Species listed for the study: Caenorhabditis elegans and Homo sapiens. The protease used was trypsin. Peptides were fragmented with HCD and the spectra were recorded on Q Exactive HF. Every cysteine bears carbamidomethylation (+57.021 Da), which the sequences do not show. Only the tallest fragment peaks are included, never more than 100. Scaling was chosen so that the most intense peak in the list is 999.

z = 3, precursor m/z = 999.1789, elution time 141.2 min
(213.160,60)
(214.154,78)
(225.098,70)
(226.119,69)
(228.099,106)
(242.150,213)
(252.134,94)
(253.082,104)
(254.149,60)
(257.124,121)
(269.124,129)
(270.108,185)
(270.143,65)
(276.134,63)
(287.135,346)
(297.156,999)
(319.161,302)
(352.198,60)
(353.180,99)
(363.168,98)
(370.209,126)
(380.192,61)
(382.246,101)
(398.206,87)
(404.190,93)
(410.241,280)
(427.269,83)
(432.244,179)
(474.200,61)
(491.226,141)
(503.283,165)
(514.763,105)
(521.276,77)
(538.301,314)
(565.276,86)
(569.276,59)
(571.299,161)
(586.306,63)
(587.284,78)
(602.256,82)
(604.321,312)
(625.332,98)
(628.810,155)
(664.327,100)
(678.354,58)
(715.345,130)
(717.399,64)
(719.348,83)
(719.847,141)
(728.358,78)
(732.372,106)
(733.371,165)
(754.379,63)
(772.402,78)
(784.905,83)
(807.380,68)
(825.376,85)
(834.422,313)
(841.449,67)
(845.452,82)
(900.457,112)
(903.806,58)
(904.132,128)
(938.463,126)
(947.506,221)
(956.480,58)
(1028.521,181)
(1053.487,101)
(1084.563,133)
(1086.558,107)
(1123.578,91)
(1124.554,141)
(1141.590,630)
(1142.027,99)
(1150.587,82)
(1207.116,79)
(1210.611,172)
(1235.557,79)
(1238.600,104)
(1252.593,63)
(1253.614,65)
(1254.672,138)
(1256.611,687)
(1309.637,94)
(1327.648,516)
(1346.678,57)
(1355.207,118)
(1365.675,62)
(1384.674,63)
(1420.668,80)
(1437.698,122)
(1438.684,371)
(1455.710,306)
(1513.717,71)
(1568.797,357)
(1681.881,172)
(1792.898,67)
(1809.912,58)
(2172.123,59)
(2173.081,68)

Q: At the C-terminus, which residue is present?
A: Lysine, i.e. K.

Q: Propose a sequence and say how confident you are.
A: NATPAQLQSFQQLIQAN[Deamidated]GHLTETALDGK
Confidence: 99%

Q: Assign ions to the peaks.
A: 214.154 (internal QL-CO); 242.150 (internal QL); 252.134 (internal ATP-H2O); 257.124 (internal QQ); 269.124 (b3-H2O); 270.108 (b3-NH3); 270.143 (internal ATP); 276.134 (internal FQ); 287.135 (b3); 297.156 (internal PAQ); 319.161 (y3); 352.198 (internal HLT); 363.168 (internal QSF); 370.209 (internal QLQ); 398.206 (internal TPAQ); 410.241 (internal PAQL); 432.244 (y4); 491.226 (internal QSFQ); 503.283 (y5); 538.301 (internal PAQLQ); 565.276 (b6-H2O); 571.299 (y11^2); 604.321 (y6); 625.332 (internal PAQLQS); 628.810 (y12^2); 664.327 (y13^2); 678.354 (b7-H2O); 719.348 (y14-H2O^2); 719.847 (y14-NH3^2); 728.358 (y14^2); 733.371 (y7); 784.905 (y15^2); 834.422 (y8); 841.449 (y16^2); 903.806 (y25^3); 947.506 (y9); 1084.563 (y10); 1086.558 (y20^2); 1123.578 (y11-H2O); 1124.554 (y11-NH3); 1141.590 (y11); 1150.587 (y21^2); 1207.116 (y22^2); 1238.600 (y12-H2O); 1256.611 (y12); 1309.637 (y13-H2O); 1327.648 (y13); 1346.678 (y25-NH3^2); 1355.207 (y25^2); 1437.698 (y14-H2O); 1438.684 (y14-NH3); 1455.710 (y14); 1568.797 (y15); 1681.881 (y16); 1792.898 (y17-NH3); 1809.912 (y17); 2172.123 (y20)